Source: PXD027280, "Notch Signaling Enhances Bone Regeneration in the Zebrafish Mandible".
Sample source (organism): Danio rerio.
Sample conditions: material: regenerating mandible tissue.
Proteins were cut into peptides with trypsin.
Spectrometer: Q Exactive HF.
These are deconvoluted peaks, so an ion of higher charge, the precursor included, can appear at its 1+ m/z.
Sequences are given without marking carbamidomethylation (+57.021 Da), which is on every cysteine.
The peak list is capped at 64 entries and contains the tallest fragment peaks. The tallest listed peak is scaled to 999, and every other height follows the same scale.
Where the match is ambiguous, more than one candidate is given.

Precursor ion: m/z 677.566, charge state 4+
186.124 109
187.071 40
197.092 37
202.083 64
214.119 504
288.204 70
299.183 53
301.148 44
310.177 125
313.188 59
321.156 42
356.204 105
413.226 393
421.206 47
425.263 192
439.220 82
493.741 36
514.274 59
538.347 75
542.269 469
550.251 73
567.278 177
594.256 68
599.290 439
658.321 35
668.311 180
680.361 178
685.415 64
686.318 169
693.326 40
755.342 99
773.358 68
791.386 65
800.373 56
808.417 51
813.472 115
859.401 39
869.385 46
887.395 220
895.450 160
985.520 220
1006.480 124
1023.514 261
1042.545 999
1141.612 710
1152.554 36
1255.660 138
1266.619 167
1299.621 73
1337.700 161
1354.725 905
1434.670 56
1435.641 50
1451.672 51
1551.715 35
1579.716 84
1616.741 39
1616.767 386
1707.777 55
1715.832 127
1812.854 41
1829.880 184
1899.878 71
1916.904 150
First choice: unassigned
Precursor neutral mass: 2706.235 Da